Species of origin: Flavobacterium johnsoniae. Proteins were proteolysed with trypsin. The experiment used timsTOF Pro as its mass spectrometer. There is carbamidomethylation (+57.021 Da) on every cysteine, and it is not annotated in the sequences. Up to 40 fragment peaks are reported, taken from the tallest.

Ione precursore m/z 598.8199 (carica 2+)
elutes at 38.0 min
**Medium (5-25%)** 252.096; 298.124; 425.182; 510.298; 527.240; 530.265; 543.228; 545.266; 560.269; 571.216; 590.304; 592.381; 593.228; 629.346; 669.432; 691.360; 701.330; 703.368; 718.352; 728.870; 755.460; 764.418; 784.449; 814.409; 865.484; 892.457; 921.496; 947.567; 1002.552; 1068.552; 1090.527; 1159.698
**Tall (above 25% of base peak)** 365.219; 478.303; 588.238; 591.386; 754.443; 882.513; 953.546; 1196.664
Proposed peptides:
* ENAQYLIAFK, 99%
Monoisotopic mass: 1195.6237 Da
Explained intensity: 59%
Cleavages seen: 6 of 9
Protein: Anti-sigma-factor antagonist (Fjoh_3137, A5FF71)
Location: 93-102
Protein's organism: Flavobacterium johnsoniae
Order not fixed by the main ion series: E1-N2, A8-K10
Labelled peaks:
365.22  y3
478.30  y4
591.39  y5
754.44  y6
882.51  y7
953.55  y8
865.48  y7-NH3
425.18  b4-H2O
588.24  b5-H2O
701.33  b6-H2O
814.41  b7-H2O
590.30  p-NH3++